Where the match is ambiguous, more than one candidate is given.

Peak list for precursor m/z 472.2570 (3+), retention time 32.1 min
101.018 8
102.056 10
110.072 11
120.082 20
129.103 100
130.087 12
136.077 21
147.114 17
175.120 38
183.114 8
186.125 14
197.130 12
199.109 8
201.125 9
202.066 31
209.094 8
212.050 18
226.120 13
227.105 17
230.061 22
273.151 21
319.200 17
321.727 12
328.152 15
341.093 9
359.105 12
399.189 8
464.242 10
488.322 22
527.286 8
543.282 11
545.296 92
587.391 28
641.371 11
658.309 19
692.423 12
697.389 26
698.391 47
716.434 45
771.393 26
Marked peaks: 147.114 is y1, 319.200 is y3, 545.296 is y5, 273.151 is y5^2, 186.125 is b2, 543.282 is b5, 658.309 is b6, 771.393 is b7, 129.103 is y1-H2O, 130.087 is y1-NH3, 201.125 is y2-NH3, 527.286 is y5-H2O, 328.152 is internal PET, 399.189 is internal PETA, 102.056 is imm(E)
Best candidate: GKELDDLVPETAK
Conf.: 99%
Modifications: none | Chemical formula: C61H103N15O23 | Calculated mass: 1413.7351 Da | Error: +9.9 ppm | Bonds covered: 7 of 12 | Protein's organism: Homo sapiens | Neutral mass: 1413.749 Da | Residues whose order the peaks leave open: G1-K2, E3-D5, P9-E10, T11-A12

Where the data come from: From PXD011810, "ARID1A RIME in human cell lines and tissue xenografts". Organism: Homo sapiens. The study identifies chromatin-bound proteins interacting with ARID1A, BRG1 and estrogen receptor alpha in MCF7 breast cancer cells, and with estrogen receptor alpha in ER-positive patient-derived xenografts, using RIME (rapid immunoprecipitation mass spectrometry of endogenous proteins). IgG pull-downs serve as controls, and xenograft samples were quantified by TMT-multiplexed qPLEX-RIME. Recorded for this sample: treatment: BRG1 immunoprecipitation; extract: chromatin-bound proteins (RIME); method: Q Exactive HF, data-dependent MS2, label-free. Digestion enzyme: trypsin. Ion dissociation was performed by HCD.